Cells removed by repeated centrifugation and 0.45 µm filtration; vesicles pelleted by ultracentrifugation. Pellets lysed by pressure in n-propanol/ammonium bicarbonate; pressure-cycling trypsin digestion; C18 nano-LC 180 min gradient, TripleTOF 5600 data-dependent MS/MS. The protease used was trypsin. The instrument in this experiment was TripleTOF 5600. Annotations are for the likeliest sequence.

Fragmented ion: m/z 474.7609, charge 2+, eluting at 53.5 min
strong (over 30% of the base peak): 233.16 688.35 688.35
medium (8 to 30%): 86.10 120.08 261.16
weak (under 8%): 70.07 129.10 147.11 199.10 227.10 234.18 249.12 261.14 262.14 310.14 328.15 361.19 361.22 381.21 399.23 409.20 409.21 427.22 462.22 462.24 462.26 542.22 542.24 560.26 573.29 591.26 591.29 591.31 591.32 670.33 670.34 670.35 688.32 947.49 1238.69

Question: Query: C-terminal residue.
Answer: Lysine, symbol K.

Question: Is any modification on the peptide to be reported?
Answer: Modifications to report: none.

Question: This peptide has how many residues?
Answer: Residues: 8.

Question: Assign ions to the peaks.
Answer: y1 +K 147.11; y2 +D 262.14; y3 +V 361.22; y4 +T 462.26; y5 +E 591.31; y6 +P 688.35; b2 +FL 261.16; y1-H2O 129.10; y5-H2O 573.29; y6-H2O 670.34; a2 233.16; internal-PE 227.10; internal-PET 328.15; internal-PETV 427.22; internal-PETVD 542.24; Imm-P 70.07; Imm-L/I 86.10; Imm-F 120.08

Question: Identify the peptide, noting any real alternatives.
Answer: FLPETVDK
Reliability: 99%

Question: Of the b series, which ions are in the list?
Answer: b2.

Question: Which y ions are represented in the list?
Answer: y1, y2, y3, y4, y5 and y6.

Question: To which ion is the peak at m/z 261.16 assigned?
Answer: Identity of m/z 261.16: b2 - the first 2 residues (FL), charge 1+.

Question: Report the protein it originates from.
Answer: Ribulose-phosphate 3-epimerase (rpe, A5VKQ0, Limosilactobacillus reuteri), residues 147 to 154.